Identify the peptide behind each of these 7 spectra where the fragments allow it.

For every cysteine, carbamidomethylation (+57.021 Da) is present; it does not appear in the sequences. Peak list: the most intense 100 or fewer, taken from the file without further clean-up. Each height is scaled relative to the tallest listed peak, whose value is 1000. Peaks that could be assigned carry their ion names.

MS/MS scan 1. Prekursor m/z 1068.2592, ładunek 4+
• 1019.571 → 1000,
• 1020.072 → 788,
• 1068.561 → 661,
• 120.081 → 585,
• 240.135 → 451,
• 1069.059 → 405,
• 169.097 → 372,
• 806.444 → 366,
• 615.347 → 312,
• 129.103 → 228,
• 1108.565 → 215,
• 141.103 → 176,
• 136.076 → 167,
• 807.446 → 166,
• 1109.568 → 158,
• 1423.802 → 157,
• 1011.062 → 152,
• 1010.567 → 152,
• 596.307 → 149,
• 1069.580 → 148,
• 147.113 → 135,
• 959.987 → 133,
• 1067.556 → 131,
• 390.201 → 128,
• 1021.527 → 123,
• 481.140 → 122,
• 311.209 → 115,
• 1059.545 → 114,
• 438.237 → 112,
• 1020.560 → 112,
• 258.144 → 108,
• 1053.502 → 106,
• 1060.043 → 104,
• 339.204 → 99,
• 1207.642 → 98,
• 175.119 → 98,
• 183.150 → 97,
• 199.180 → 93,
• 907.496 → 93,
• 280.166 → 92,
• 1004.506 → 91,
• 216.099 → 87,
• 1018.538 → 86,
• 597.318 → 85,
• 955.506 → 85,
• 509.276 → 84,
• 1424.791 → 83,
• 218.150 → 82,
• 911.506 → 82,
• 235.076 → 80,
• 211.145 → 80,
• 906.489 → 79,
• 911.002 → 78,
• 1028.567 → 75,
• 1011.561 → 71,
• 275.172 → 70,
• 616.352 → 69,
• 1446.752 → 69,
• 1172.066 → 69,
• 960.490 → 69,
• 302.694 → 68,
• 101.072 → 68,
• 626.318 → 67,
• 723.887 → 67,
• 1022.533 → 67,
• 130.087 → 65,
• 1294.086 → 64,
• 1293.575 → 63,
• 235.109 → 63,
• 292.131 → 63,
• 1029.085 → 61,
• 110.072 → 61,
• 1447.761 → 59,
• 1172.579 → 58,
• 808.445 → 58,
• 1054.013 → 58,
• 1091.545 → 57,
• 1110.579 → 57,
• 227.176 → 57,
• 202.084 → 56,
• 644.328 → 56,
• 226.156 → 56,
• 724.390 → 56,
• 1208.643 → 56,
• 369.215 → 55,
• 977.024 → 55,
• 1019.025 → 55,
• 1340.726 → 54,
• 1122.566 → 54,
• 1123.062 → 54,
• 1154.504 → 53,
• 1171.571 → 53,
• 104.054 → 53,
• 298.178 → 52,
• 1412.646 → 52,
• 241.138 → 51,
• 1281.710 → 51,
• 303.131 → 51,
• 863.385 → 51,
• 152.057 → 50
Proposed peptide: unidentified

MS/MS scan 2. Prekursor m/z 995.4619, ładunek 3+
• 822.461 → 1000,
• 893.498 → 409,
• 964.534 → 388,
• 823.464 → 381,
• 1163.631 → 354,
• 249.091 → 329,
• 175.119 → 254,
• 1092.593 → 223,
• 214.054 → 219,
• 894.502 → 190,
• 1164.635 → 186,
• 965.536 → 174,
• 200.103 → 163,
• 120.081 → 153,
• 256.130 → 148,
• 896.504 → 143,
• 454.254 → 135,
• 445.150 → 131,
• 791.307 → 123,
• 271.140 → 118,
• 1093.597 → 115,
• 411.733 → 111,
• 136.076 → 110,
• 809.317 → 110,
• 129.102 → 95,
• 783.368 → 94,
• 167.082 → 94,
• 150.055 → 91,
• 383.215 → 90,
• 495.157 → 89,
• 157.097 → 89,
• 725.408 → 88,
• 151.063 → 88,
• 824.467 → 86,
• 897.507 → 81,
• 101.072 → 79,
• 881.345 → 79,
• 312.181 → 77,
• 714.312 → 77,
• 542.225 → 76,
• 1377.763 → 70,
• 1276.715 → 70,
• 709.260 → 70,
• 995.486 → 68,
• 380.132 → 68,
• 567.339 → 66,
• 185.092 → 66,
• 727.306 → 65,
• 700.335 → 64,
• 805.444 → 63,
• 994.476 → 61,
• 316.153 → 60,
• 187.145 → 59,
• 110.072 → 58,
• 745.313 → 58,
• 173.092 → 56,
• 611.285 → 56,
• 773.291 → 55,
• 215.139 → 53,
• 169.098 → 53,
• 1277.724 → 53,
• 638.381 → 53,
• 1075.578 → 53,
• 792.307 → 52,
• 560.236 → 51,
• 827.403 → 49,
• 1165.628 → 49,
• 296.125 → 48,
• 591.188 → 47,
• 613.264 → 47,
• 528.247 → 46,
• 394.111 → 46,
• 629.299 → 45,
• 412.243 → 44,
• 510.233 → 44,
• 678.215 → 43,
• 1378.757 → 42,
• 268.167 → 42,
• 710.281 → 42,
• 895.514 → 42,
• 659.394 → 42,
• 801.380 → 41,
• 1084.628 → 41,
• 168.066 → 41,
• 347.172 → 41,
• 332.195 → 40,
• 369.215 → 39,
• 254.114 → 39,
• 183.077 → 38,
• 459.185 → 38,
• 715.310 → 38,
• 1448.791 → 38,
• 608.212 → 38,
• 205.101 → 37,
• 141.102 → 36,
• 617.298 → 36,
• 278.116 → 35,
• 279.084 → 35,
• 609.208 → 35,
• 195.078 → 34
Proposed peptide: no peptide assigned

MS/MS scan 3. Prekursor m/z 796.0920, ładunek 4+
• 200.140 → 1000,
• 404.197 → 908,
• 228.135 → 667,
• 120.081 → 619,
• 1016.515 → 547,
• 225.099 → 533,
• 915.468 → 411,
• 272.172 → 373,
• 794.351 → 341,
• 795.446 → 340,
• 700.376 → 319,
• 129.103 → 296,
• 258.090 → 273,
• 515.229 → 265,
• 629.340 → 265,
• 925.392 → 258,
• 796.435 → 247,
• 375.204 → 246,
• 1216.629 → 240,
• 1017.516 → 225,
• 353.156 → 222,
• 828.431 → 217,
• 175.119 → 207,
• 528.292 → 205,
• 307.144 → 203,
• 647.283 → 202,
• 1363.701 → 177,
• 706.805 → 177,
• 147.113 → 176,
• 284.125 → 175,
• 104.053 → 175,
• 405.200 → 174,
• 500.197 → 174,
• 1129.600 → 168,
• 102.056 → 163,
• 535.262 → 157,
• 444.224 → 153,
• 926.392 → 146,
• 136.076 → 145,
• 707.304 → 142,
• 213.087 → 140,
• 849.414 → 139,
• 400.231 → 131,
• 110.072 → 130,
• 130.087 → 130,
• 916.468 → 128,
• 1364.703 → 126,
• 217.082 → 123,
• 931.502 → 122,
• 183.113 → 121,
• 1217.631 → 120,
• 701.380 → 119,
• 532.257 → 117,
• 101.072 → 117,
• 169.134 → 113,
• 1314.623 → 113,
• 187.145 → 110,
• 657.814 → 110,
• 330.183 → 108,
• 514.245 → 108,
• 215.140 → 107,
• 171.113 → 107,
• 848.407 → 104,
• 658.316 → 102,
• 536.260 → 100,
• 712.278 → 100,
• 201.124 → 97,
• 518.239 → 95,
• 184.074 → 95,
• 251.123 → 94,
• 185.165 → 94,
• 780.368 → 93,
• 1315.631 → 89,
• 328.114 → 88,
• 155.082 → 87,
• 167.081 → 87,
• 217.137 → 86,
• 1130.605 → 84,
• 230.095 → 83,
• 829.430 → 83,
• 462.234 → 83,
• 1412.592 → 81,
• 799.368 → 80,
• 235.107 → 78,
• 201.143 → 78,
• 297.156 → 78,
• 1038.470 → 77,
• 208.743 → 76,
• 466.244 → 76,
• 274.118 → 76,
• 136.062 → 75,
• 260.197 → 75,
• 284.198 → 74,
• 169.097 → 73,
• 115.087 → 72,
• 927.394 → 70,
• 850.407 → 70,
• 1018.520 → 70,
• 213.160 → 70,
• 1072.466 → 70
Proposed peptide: no reliable match

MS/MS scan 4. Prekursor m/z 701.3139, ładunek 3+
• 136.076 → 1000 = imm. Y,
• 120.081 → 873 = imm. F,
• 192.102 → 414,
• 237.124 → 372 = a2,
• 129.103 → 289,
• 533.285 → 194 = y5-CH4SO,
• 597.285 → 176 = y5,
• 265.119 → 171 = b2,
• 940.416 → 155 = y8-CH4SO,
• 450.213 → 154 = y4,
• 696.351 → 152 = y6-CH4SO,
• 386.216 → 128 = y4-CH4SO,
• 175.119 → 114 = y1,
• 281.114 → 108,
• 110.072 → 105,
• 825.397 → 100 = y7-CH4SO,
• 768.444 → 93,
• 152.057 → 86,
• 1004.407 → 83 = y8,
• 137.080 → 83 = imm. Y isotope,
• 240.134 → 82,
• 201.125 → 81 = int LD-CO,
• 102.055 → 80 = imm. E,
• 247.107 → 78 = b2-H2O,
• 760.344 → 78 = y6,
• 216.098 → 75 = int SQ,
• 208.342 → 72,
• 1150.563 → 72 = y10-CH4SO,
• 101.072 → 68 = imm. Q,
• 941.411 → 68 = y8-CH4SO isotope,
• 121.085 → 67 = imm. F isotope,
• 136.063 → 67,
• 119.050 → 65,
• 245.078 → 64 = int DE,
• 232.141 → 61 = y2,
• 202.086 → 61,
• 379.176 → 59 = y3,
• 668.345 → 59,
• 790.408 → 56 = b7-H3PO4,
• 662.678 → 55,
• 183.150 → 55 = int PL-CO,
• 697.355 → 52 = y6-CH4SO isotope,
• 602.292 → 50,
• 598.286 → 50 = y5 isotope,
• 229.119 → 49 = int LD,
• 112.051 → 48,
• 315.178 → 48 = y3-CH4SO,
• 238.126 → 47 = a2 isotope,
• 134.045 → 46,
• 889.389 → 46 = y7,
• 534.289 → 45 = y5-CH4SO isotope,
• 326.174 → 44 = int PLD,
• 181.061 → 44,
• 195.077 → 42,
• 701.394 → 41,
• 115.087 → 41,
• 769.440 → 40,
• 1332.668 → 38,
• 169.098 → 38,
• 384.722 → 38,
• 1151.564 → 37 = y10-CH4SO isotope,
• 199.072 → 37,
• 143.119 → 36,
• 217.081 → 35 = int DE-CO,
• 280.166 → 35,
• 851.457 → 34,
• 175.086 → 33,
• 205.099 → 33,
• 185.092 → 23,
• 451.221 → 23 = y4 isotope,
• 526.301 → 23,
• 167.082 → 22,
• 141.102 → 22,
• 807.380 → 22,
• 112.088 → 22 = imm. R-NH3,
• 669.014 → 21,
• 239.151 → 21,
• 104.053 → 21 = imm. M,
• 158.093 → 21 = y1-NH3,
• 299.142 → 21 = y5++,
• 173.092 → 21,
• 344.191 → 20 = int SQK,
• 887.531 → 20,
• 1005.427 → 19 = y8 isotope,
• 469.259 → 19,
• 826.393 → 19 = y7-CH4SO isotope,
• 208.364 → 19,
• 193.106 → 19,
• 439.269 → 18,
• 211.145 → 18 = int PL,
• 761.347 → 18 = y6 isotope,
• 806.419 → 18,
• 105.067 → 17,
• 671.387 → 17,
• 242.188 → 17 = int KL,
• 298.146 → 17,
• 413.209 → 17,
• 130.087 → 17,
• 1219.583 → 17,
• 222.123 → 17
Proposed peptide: YTSQKLS(ph)PLDEYFAM(ox)GR [0.98]
PTMs: phosphorylation on S7 and oxidation on M15

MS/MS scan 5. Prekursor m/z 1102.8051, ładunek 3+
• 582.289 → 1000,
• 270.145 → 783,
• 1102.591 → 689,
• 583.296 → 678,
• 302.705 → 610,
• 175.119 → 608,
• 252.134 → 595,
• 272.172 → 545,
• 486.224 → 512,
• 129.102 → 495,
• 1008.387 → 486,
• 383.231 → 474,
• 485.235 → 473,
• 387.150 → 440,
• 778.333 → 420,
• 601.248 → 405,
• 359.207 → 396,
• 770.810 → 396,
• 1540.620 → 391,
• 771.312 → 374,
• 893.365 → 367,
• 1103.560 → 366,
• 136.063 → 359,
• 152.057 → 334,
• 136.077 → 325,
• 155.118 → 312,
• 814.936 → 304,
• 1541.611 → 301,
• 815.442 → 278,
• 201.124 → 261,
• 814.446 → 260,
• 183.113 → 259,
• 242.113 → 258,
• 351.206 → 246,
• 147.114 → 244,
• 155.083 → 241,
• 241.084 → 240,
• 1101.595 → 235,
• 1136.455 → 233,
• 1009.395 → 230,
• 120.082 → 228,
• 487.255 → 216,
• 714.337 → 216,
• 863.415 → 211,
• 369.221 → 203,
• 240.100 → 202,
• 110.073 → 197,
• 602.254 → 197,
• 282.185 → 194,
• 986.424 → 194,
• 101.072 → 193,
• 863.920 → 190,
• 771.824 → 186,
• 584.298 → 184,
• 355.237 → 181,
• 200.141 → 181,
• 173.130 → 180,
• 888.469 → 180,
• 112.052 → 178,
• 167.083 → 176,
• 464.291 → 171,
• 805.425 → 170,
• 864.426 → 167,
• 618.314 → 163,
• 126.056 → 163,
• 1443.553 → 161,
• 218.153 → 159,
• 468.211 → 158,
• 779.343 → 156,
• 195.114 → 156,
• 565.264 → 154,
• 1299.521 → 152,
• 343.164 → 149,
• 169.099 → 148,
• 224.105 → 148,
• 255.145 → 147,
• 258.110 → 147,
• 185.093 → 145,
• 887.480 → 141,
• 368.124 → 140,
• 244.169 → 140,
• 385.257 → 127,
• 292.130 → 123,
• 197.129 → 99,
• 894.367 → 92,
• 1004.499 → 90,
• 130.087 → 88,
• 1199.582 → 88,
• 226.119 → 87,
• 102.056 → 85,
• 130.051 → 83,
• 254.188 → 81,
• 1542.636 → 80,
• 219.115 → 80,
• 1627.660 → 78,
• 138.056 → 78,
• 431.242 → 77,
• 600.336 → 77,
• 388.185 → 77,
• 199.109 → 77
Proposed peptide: no confident match

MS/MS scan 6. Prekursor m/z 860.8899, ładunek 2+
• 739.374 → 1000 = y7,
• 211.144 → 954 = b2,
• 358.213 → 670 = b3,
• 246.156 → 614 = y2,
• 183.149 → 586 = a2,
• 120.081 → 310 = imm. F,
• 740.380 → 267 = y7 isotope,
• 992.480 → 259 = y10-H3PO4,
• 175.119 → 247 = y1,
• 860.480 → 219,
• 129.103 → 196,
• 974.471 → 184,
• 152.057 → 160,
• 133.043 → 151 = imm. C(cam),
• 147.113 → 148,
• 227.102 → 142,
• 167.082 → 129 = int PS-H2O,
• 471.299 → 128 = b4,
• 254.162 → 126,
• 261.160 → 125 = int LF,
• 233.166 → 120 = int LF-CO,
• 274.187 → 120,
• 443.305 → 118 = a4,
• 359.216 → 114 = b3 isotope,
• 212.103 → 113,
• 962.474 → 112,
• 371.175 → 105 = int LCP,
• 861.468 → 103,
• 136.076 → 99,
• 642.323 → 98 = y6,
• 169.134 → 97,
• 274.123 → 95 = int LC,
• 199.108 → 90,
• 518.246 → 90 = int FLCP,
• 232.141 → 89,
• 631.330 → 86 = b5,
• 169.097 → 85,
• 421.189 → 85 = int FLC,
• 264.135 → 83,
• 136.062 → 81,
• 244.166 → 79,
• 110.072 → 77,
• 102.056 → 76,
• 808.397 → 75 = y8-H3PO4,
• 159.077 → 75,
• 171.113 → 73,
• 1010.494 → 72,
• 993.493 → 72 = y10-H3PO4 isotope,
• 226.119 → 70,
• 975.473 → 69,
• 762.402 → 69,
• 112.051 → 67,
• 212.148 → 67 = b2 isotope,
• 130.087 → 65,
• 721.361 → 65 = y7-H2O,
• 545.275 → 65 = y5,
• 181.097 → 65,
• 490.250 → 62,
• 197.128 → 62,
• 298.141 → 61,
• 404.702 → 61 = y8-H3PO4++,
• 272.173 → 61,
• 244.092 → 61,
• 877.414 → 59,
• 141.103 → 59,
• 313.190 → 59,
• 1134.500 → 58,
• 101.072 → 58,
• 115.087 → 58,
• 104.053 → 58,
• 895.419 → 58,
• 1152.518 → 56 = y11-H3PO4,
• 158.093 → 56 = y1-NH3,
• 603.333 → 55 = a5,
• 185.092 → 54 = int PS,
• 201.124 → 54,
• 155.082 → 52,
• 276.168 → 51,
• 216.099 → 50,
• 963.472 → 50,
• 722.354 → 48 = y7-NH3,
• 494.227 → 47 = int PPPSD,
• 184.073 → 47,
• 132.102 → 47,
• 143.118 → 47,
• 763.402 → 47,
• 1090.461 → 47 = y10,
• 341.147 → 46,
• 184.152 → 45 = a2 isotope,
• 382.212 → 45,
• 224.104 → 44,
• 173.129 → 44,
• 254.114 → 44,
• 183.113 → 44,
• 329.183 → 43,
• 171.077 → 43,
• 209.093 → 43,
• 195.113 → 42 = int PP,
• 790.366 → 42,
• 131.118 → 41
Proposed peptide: PLFLCPSS(ph)PPPSDAR [0.95]
PTMs: phosphorylation on S8

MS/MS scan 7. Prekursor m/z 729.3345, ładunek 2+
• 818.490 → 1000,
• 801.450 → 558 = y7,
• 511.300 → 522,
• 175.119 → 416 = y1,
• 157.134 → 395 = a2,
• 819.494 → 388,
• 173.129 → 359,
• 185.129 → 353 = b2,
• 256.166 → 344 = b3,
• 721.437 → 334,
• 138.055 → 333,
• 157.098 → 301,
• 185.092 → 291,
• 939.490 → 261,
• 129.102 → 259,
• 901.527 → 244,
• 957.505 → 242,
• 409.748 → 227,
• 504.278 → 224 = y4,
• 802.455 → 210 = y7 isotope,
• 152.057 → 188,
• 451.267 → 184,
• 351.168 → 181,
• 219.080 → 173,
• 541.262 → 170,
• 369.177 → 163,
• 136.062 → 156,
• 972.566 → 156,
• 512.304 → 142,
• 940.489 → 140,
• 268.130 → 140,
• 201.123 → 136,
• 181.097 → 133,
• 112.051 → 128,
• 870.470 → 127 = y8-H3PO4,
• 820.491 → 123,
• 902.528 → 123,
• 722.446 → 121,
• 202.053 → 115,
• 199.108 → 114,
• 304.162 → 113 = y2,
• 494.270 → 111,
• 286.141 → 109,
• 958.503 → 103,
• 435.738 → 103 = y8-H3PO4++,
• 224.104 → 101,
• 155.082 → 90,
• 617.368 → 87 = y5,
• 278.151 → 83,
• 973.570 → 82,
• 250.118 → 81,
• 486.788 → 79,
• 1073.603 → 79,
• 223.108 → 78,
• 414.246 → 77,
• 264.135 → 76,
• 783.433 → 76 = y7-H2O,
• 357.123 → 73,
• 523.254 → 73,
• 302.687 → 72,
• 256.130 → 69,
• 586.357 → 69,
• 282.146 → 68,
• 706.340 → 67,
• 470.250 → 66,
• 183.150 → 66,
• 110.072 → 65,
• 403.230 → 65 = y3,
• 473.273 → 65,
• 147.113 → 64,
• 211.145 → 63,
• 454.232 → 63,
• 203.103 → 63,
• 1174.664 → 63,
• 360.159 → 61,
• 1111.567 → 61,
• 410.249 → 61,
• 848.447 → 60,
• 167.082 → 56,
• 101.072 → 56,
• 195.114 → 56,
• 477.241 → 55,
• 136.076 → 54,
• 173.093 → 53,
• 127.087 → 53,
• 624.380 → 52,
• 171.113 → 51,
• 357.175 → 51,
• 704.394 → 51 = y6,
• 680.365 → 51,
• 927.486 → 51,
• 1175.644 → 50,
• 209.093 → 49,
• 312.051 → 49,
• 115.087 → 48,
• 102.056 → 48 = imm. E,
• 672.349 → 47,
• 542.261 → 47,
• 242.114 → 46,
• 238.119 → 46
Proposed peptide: ALAM(ox)SS(ph)PSLTVER [0.90]
PTMs: oxidation on M4 and phosphorylation on S6

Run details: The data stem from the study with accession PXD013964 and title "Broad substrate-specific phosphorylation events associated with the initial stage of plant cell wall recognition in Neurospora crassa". The specimen is from Neurospora crassa. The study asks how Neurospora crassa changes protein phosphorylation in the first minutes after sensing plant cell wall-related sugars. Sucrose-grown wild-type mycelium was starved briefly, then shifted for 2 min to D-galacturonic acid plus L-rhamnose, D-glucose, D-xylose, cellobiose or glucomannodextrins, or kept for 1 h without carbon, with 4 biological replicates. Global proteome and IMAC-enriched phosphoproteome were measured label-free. Run on Q Exactive.